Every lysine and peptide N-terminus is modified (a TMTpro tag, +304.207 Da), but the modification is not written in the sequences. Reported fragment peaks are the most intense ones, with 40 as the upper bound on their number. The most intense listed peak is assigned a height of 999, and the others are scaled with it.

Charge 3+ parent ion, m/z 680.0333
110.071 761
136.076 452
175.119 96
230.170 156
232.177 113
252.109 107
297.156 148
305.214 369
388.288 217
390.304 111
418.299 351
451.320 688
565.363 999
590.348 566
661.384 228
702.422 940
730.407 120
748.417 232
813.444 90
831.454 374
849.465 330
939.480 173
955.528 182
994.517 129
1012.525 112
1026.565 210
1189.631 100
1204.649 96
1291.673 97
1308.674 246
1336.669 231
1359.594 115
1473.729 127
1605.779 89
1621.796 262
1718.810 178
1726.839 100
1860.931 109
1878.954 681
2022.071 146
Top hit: LGDASTYAD[Dehydrated]GVHNK, very likely
PTMs: dehydration on D9
Molecular formula: C77[13C]14H142N20[15N]4O28
Calculated mass: 2037.0776 Da
Precursor error: +0.2 ppm
Bond coverage: 10 of 13
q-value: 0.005
Protein: Apolipoprotein A-IV (Apoa4, P06728)
Residues: 66-79
Observed mass: 2037.078 Da
Order taken from the database: G2-D3, D9-V11
Fragment annotation:
110.071 761 imm(H)
136.076 452 imm(Y)
175.119 96 n/a
230.170 156 n/a
232.177 113 n/a
252.109 107 internal-HN
297.156 148 n/a
305.214 369 whole tag
388.288 217 n/a
390.304 111 a1
418.299 351 b1
451.320 688 y1
565.363 999 y2
590.348 566 b3
661.384 228 b4
702.422 940 y3
730.407 120 b5-H2O
748.417 232 b5
813.444 90 n/a
831.454 374 b6-H2O
849.465 330 b6
939.480 173 n/a
955.528 182 y6
994.517 129 b7-H2O
1012.525 112 b7
1026.565 210 y7
1189.631 100 y8
1204.649 96 n/a
1291.673 97 n/a
1308.674 246 a11
1336.669 231 b11
1359.594 115 n/a
1473.729 127 b12
1605.779 89 n/a
1621.796 262 n/a
1718.810 178 n/a
1726.839 100 n/a
1860.931 109 n/a
1878.954 681 n/a
2022.071 146 n/a

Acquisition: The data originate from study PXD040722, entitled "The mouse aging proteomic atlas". This one is from Mus musculus. Experimental condition: strain: C57BL/6J; genotype: wild type; mixed in run: ages 6, 15, 24 and 30 months. Proteolysis was carried out with trypsin. Run on Orbitrap Fusion Lumos.